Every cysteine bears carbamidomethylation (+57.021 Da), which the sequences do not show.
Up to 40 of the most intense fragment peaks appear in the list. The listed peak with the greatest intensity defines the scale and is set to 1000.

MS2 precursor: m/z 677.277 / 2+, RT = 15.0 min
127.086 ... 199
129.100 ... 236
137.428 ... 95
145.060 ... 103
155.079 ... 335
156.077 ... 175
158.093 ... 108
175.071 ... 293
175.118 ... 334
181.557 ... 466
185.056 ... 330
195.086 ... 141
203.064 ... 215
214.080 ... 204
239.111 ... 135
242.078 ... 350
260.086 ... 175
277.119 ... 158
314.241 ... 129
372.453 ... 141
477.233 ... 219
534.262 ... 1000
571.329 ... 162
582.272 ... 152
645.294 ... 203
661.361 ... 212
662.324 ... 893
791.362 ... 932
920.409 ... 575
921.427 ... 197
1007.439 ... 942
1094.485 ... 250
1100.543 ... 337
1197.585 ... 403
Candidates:
- DSGSSEEQGGSSRA: 0.99
Elemental formula: C49H80N18O27
Calculated monoisotopic mass: 1352.5440 Da
Explained intensity: 60%
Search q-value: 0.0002
Protein match: Polymeric immunoglobulin receptor (PIGR, P01833)
Protein's organism: Homo sapiens
Stretches of unproven order: D1-S2, G10-A14
Peak annotations: 477.23 (y5), 534.26 (y6), 662.32 (y7), 791.36 (y8), 920.41 (y9), 1007.44 (y10), 1094.49 (y11), 203.06 (b2), 260.09 (b3), 645.29 (y7-NH3), 185.06 (b2-H2O), 242.08 (b3-H2O), 175.07 (a2), 145.06 (int. SG)

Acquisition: Taxonomy: Homo sapiens. Sample conditions: material: tear fluid; extract: endogenous peptides (10 kDa filtrate). The experiment did not involve protease digestion of the sample. The instrument was Orbitrap Eclipse, and the fragmentation method was HCD.